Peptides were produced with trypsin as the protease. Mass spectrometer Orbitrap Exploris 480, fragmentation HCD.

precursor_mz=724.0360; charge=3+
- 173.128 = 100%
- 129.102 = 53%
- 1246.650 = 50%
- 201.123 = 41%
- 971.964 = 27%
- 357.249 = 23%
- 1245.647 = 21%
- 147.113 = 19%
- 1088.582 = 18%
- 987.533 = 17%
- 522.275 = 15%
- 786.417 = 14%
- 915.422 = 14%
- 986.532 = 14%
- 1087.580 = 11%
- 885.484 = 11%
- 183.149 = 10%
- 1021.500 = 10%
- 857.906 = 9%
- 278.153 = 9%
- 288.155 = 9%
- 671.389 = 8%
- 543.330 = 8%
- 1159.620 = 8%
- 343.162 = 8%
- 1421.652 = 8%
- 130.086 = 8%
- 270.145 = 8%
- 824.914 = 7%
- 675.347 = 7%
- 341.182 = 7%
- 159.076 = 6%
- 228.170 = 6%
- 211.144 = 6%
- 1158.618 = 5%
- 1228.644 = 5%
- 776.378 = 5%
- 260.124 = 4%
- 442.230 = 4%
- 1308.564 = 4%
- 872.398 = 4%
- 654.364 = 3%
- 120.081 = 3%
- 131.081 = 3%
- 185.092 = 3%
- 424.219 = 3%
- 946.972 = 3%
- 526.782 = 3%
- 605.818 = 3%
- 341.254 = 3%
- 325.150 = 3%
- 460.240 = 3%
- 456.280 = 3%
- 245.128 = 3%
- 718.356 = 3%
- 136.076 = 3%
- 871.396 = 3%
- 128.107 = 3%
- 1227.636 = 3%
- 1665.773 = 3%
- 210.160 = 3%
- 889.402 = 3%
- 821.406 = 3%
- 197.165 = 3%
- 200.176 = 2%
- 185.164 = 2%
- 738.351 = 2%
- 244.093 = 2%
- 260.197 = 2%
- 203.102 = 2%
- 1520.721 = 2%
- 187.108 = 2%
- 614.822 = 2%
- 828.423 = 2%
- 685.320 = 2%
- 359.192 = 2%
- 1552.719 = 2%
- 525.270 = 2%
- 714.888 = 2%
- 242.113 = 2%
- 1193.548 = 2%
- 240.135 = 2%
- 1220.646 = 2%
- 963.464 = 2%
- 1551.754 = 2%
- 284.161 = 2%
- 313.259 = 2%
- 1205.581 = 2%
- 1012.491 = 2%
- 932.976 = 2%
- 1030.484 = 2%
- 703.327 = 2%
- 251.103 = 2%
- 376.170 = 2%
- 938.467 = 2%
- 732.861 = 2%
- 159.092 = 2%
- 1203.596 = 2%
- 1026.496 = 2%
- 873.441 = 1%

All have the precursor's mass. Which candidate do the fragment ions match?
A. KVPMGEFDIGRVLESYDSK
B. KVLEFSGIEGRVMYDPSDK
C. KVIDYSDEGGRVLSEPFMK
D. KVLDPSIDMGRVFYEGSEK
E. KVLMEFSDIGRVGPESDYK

Answer: C (KVIDYSDEGGRVLSEPFMK). Totals of matched b and y ions: 7 for A, 7 for B, 21 for C, 9 for D and 9 for E.

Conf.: 99%
Identified fragments:
- imm(F), 120.081
- y1-H2O, 129.102
- y1-NH3, 130.086
- imm(Y), 136.076
- y1, 147.113
- a2, 200.176
- b2-H2O, 210.160
- b2-NH3, 211.144
- b2, 228.170
- internal EGG, 244.093
- y2, 278.153
- a3, 313.259
- b3, 341.254
- internal PFM, 376.170
- b4, 456.280
- y4, 522.275
- y12(2+), 675.347
- p-NH3(3+), 718.356
- y13(2+), 732.861
- y6, 738.351
- y14(2+), 776.378
- b7, 821.406
- b15(2+), 824.914
- y15(2+), 857.906
- b16(2+), 873.441
- y16(2+), 915.422
- b17-NH3(2+), 938.467
- b17(2+), 946.972
- y17(2+), 971.964
- b18(2+), 1012.491
- y18(2+), 1021.500
- y9-H2O, 1088.582
- y11, 1220.646
- y14, 1551.754